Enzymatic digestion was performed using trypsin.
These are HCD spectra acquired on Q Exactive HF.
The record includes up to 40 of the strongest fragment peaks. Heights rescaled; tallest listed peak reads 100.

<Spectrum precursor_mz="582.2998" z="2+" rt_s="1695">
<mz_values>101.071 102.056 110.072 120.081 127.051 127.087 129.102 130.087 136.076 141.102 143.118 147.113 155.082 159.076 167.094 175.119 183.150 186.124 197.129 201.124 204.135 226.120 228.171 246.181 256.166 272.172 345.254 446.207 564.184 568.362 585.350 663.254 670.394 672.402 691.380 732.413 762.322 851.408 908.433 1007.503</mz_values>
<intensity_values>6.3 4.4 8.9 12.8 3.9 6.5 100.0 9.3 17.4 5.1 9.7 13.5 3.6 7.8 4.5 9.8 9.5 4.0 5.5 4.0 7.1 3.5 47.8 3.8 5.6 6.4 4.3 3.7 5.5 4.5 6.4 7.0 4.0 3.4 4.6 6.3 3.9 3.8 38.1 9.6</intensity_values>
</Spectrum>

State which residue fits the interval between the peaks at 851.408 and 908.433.
Delta = 57.025; match: glycine (G) (residue mass 57.021).

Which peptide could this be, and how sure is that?
[Carbamidomethyl]-VVGC[Carbamidomethyl]SC[Carbamidomethyl]VVVK, probability 85%

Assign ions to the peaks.
147.113 → y1
246.181 → y2
345.254 → y3
691.380 → y6
851.408 → y7
908.433 → y8
1007.503 → y9
256.166 → b2
130.087 → y1-NH3
446.207 → y8-NH3^2
129.102 → a1
228.171 → a2